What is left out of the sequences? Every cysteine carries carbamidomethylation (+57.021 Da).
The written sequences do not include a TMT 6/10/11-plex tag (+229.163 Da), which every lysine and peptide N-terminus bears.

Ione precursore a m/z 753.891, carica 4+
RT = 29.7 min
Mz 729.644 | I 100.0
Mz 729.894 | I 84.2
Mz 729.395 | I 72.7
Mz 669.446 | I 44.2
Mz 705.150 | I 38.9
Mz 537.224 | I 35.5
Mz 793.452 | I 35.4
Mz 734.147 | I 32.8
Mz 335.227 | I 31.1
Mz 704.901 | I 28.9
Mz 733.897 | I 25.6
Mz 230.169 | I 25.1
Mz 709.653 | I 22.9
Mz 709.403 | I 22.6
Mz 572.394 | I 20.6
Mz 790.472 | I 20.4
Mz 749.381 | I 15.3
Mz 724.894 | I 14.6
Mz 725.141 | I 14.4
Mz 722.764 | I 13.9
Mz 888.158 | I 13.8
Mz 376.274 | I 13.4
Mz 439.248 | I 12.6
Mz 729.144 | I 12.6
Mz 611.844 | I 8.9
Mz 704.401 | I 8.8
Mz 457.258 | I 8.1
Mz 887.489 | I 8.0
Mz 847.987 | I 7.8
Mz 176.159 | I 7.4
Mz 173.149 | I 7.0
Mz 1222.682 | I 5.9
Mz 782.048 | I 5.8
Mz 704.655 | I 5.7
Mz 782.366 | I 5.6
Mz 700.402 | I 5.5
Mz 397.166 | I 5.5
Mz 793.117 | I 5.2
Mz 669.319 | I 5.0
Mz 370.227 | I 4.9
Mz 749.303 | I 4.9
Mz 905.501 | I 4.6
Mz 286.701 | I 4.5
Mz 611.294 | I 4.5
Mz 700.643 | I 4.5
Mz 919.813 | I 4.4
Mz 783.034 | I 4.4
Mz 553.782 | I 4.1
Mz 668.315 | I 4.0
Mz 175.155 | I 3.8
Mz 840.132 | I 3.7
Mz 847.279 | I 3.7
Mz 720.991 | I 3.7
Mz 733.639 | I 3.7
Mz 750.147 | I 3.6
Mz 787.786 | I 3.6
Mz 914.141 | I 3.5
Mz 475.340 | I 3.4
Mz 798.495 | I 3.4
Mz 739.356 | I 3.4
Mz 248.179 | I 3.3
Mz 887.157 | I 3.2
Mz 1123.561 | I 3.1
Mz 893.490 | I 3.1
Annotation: {"y1 +K": 376.27, "y2 +V": 475.34, "y3 +P": 572.39, "y3^2": 286.70, "y4 +P": 669.45, "y4^2": 335.23, "y5 +E": 798.50, "y9": 1222.68, "y9^2": 611.84, "y10^2 +K": 790.47, "y11^2 +D": 847.99, "y13^3 +KN": 722.76, "y15^3 +PD": 793.45, "b1 +S[Phospho]": 397.17, "b5": 847.28, "b2-H3PO4": 370.23, "b3-H3PO4": 537.22, "b5-H3PO4": 749.30, "b6-H3PO4^2": 553.78, "b8-H3PO4^2": 668.32, "b14-H3PO4^2": 1123.56, "p-H3PO4^4": 729.40, "p-H2O^4": 749.38, "intact tag": 230.17, "p-H3PO4^4 isotope": 729.64, "p-H3PO4^4 2nd isotope": 729.89}
Likeliest peptide: S[Phospho]AS[Phospho]PDKNDKPPTEEPPVK
Reliability: 99%
Not ruled out: none close
Modifications: phosphorylation on S1 and phosphorylation on S3
Chemical formula: C115[13C]16H216N26[15N]4O45P2
Theoretical neutral mass: 3011.5429 Da
Intensity explained: 61%
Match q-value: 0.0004
From protein: Pre-mRNA-splicing factor CWC22 homolog (cwc22, Q08C72)
Measured neutral mass: 3011.535 Da

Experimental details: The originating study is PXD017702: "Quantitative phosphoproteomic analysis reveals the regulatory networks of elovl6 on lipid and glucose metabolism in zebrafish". The sample was prepared from Danio rerio. Conditions of this sample: material: liver; extract: IMAC phosphopeptide enrichment; tmt mix: wild type and elovl6 knockout livers. Enzyme used for proteolysis: trypsin. How were the spectra acquired? On Q Exactive Plus, using HCD.